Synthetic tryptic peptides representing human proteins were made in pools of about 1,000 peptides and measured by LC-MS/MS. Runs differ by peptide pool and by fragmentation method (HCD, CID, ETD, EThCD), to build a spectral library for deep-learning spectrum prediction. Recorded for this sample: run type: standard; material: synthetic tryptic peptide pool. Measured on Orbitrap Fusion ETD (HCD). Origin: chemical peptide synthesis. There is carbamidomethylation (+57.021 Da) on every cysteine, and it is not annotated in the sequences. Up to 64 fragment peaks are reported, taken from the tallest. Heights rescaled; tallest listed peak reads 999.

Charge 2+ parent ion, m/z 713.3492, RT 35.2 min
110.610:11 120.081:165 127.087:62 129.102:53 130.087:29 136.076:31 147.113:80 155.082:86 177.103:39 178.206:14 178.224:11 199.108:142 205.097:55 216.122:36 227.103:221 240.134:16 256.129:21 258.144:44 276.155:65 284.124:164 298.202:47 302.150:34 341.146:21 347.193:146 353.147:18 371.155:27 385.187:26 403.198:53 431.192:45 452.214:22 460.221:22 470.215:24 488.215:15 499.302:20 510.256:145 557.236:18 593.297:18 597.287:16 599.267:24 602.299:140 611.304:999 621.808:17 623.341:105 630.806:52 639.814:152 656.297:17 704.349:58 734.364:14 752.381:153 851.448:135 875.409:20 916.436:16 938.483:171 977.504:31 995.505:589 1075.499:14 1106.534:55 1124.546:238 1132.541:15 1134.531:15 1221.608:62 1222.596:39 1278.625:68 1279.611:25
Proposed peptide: GFPEGSVELYAEK (high)
Mods: none
Precursor mass error: +1.0 ppm
Intensity explained: 83%
Bond coverage: 11 of 12
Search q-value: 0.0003
Precursor neutral mass: 1424.684 Da
Peptide ends: one end was not made by the enzyme
Residues whose order the peaks leave open: G1-F2
Fragment annotation:
110.610 11 none
120.081 165 imm(F)
127.087 62 none
129.102 53 y1-H2O
130.087 29 y1-NH3
136.076 31 imm(Y)
147.113 80 y1
155.082 86 none
177.103 39 a2
178.206 14 none
178.224 11 none
199.108 142 int PE-CO
205.097 55 b2
216.122 36 none
227.103 221 int PE
240.134 16 none
256.129 21 none
258.144 44 y2-H2O
276.155 65 y2
284.124 164 int PEG
298.202 47 none
302.150 34 b3
341.146 21 none
347.193 146 y3
353.147 18 none
371.155 27 int PEGS
385.187 26 none
403.198 53 a4
431.192 45 b4
452.214 22 none
460.221 22 a5
470.215 24 none
488.215 15 b5
499.302 20 none
510.256 145 y4
557.236 18 b6-H2O
593.297 18 none
597.287 16 none
599.267 24 int PEGSVE
602.299 140 y11-H2O 2+
611.304 999 y11 2+
621.808 17 none
623.341 105 y5
630.806 52 none
639.814 152 none
656.297 17 b7-H2O
704.349 58 p-H2O 2+
734.364 14 none
752.381 153 y6
851.448 135 y7
875.409 20 none
916.436 16 b9
938.483 171 y8
977.504 31 none
995.505 589 y9
1075.499 14 none
1106.534 55 y10-H2O
1124.546 238 y10
1132.541 15 b11-H2O
1134.531 15 none
1221.608 62 y11
1222.596 39 y11 isotope
1278.625 68 none
1279.611 25 none